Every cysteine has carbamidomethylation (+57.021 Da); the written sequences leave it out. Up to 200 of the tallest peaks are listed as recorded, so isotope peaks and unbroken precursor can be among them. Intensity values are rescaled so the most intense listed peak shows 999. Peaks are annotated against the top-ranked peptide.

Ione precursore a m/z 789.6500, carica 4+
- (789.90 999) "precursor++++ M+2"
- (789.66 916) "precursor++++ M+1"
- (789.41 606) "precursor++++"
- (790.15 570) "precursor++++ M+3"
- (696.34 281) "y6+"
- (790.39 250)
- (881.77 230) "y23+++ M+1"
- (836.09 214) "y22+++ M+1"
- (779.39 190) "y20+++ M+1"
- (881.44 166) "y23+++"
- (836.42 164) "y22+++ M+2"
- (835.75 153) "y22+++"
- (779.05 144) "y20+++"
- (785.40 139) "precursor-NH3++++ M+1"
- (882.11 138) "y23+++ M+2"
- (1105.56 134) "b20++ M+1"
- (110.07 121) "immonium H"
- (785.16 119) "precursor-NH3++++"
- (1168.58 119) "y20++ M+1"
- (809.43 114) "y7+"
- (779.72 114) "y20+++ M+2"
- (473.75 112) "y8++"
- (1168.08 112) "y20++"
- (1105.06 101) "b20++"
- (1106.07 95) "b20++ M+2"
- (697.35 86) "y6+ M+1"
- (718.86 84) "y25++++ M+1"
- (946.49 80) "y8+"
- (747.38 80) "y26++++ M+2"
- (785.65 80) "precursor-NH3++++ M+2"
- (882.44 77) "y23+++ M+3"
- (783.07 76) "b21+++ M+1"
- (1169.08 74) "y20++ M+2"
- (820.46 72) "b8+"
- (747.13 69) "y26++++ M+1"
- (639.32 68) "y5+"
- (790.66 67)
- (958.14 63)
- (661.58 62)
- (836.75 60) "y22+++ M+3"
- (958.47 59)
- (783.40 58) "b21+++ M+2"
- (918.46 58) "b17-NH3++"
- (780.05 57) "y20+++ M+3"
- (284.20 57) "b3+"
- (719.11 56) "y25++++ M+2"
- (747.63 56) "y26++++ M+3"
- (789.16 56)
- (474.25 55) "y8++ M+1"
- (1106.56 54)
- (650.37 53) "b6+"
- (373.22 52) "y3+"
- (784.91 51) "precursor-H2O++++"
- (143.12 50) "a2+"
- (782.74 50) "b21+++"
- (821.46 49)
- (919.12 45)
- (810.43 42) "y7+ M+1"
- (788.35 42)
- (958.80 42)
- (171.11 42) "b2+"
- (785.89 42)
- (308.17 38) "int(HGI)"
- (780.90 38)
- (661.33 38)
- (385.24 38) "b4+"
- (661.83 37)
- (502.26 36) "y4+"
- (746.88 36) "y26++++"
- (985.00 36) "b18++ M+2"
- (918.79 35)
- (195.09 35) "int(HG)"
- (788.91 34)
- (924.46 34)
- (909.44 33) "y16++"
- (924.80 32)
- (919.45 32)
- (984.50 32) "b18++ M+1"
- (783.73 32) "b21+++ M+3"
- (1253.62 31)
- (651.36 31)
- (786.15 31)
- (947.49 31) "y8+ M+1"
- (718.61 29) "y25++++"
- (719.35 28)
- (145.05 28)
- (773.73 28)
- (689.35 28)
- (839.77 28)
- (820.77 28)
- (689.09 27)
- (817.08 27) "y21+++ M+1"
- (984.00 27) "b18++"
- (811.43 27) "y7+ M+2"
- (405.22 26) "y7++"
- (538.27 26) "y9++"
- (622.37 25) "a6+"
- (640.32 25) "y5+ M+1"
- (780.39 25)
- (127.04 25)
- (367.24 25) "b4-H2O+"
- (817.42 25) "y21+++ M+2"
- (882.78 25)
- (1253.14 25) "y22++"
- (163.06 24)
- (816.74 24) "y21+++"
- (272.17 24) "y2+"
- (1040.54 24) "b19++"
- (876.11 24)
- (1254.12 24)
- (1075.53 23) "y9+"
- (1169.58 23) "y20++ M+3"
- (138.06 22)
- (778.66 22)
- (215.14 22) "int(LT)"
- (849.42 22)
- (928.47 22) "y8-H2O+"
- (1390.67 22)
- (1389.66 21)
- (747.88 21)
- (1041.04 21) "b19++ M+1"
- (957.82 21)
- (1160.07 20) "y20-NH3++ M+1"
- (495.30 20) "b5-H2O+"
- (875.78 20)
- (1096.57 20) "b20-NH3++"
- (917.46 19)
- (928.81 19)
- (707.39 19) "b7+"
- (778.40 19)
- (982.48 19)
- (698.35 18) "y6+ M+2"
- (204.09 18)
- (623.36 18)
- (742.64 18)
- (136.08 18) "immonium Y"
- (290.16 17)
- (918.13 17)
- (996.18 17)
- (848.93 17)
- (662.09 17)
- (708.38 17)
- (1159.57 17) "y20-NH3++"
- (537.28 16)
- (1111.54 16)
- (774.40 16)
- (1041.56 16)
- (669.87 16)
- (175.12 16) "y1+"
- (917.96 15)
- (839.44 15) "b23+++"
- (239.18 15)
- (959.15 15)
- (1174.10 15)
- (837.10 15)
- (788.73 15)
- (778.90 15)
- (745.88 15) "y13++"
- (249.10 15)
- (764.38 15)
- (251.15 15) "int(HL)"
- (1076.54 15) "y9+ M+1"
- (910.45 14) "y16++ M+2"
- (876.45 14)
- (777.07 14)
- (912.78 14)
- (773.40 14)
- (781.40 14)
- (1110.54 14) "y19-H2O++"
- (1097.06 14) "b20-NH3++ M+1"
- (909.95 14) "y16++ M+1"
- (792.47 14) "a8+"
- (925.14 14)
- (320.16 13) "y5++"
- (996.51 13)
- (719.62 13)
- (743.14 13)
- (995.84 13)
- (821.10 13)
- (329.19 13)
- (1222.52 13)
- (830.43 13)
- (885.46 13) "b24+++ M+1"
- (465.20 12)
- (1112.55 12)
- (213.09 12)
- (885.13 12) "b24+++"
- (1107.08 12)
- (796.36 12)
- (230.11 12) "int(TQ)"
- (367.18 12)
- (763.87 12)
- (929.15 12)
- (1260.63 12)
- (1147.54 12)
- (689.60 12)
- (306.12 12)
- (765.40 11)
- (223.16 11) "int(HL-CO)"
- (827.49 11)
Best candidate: GLLTQHGIPYTRPTETSNLEHLGHETPR via the M+1 peak
Posterior probability: 90%
Modifications: none
Formula: C137H216N42O44
Calculated monoisotopic mass: 3153.5956 Da
Explained intensity: 78%
Cleavages seen: 19 of 27
Protein: N-acetylglucosamine-1-phosphotransferase subunit gamma (GNPTG, Q9UJJ9)
Position in protein: 261-288
Taxon: Homo sapiens

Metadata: Taxon: Homo sapiens. The peptides come from proteins digested with trypsin. The fragmentation method was HCD.